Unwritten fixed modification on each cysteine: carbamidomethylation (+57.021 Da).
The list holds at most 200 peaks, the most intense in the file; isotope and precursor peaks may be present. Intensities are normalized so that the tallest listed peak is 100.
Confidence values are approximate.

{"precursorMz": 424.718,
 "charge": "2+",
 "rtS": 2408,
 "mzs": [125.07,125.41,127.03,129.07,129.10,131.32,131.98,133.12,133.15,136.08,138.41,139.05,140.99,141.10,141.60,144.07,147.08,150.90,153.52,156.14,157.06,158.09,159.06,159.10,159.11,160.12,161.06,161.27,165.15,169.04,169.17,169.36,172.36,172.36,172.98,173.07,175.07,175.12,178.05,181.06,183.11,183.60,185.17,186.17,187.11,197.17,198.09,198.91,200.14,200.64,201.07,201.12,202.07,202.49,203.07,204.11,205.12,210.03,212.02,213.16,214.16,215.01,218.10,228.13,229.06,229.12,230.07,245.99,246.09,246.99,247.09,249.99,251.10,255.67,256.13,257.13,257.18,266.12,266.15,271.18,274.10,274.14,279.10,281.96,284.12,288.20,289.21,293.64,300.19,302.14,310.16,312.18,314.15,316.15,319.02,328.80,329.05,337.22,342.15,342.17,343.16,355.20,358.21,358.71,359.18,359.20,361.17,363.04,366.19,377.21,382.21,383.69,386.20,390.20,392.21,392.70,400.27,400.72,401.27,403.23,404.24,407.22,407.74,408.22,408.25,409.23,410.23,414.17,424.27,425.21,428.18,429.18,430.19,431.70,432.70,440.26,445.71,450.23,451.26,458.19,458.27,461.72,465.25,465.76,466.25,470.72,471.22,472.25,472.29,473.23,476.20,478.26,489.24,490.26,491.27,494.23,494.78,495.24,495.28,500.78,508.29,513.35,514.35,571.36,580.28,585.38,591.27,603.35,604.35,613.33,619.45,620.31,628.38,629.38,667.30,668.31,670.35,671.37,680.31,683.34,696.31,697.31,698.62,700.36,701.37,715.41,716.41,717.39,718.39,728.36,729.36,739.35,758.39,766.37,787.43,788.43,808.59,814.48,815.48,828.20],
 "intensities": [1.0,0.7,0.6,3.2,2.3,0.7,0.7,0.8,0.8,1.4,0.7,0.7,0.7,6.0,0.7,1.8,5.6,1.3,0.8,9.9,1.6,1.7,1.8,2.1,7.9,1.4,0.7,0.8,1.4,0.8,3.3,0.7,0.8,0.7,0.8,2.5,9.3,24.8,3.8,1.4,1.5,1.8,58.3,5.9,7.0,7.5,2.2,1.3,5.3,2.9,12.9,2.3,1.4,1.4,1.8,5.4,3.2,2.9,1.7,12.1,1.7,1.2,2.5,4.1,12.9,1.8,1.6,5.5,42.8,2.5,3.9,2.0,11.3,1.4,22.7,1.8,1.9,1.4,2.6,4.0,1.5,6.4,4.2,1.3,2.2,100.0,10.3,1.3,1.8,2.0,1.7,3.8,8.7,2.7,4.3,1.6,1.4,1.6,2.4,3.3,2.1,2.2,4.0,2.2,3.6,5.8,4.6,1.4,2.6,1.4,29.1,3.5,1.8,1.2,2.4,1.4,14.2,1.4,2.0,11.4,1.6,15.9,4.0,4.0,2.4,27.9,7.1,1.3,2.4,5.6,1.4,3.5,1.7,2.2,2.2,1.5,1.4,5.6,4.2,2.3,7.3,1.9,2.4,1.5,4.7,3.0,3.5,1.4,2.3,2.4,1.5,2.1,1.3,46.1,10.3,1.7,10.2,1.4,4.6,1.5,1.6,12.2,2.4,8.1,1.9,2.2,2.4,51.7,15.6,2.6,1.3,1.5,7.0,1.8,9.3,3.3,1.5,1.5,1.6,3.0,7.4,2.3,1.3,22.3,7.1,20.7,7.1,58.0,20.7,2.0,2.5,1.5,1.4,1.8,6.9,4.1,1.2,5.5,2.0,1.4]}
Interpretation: MNLSDLR - 85% or MNISDIR - 10%
Formula: C34H61N11O12S
Calculated monoisotopic mass: 847.4222 Da
Neutral mass: 847.421 Da
Residues the ladder does not order: none
Peaks accounted for, taking the likeliest candidate: 158.09 is y1-NH3, 175.07 is int SD-CO, 175.12 is y1, 183.11 is int LS-H2O, 200.14 is int NL-CO, 201.12 is int LS, 203.07 is int SD, 218.10 is a2, 228.13 is int NL, 229.06 is b2-NH3, 229.12 is int DL, 230.07 is b2-NH3 M+1, 246.09 is b2, 247.09 is b2 M+1, 271.18 is y2-NH3, 288.20 is y2, 289.21 is y2 M+1, 316.15 is int LSD, 342.15 is b3-NH3, 359.18 is b3, 386.20 is y3-NH3, 403.23 is y3, 404.24 is y3 M+1, 429.18 is b4-NH3, 430.19 is int NLSD, 472.25 is y4-H2O, 473.23 is y4-NH3, 490.26 is y4, 491.27 is y4 M+1, 603.35 is y5, 604.35 is y5 M+1, 700.36 is y6-NH3, 701.37 is y6-NH3 M+1, 717.39 is y6, 718.39 is y6 M+1

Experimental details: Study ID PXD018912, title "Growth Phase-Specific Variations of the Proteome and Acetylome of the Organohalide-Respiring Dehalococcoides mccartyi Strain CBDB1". Taxon: Dehalococcoides mccartyi CBDB1. Recorded for this sample: strain: CBDB1; material: cells; medium: carbonate-buffered synthetic medium with acetate, hydrogen and 1,2,3-trichlorobenzene. Proteins were cut into peptides with trypsin.